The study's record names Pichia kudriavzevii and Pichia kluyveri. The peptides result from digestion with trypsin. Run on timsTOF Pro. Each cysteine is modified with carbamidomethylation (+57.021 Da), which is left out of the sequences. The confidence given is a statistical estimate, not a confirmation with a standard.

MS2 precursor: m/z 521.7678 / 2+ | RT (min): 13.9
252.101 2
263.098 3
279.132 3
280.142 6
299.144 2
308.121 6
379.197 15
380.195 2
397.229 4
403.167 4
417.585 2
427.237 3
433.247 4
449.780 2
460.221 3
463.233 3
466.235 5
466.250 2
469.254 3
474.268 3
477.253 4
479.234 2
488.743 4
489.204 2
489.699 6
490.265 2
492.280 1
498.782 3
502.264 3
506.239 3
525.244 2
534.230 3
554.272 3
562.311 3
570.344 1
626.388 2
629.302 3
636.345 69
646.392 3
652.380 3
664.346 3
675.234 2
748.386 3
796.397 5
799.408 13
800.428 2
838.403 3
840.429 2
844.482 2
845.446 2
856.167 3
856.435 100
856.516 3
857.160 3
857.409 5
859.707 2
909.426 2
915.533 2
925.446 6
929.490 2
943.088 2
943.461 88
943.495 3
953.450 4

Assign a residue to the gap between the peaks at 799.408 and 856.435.
With a residue mass of 57.021, glycine (G) matches the gap of 57.027.

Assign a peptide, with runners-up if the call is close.
#1 VSGYLGYQR	very strong

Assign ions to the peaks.
466.24 -> y3+, 636.35 -> y5+, 799.41 -> y6+, 856.44 -> y7+, 943.46 -> y8+, 506.24 -> y4-NH3+, 925.45 -> y8-H2O+, 463.23 -> y8-H2O++, 502.26 -> b5-H2O+, 308.12 -> internal-SGY

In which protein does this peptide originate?
Uncharacterized protein (DAPK24_012320, A0AAV5R076, Pichia kluyveri), residues 81 to 89.

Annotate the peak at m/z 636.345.
m/z 636.345 is assigned as y5+, that is, the last 5 residues (LGYQR), charge 1+.

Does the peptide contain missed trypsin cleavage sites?
No site was missed.